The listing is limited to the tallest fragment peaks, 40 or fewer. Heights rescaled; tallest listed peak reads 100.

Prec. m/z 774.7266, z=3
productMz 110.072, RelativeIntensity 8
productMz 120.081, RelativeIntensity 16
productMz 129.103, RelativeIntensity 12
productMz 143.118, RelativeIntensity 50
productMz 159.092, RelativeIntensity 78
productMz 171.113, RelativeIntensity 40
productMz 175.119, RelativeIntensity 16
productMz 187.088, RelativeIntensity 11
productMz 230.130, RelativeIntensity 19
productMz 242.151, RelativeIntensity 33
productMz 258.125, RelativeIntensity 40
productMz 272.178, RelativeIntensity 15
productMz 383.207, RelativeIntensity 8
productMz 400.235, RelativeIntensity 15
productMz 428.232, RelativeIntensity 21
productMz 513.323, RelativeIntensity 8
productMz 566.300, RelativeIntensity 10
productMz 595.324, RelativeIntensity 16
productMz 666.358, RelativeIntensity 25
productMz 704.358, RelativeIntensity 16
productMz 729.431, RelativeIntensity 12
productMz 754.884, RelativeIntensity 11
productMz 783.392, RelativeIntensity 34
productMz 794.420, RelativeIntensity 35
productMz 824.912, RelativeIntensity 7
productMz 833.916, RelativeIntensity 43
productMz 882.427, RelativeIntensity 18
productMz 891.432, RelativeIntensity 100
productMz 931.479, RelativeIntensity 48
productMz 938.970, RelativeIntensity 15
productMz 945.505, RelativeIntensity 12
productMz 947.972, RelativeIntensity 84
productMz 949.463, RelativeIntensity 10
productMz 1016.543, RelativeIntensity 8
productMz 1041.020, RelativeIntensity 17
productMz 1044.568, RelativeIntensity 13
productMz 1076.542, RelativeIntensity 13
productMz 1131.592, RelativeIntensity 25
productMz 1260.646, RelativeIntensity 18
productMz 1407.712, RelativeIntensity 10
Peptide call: GIAWLDTGTFESLHQASSFVR
Confidence in the match: 99%
Modifications: none
Calculated monoisotopic mass: 2321.1440 Da
Cleavages seen: 16 of 20
Taxon: Nitratidesulfovibrio vulgaris
Observed mass: 2321.158 Da
Peak identities:
y16^2 891.432
y17^2 947.972
imm(W) 159.092
a2 143.118
y8 931.479
y15^2 833.916
int AW 258.125
b2 171.113
y7 794.420
y14^2 783.392
b3 242.151
y6 666.358
y10 1131.592
b4 428.232
int AW-CO 230.130
y16-H2O^2 882.427
y11 1260.646
y18^2 1041.020
y1 175.119
imm(F) 120.081
y5 595.324
y12^2 704.358
a4 400.235
y17-H2O^2 938.970
y19^2 1076.542
y9 1044.568
y13^2 754.884
y12 1407.712
y10^2 566.300
imm(H) 110.072
y15-H2O^2 824.912

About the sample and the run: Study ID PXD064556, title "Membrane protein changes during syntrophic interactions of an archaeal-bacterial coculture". Species in the dataset: Nitratidesulfovibrio vulgaris str. Hildenborough and Methanococcus maripaludis S2. The protease used was trypsin. MS instrument: Orbitrap Exploris 480 | fragmentation: HCD.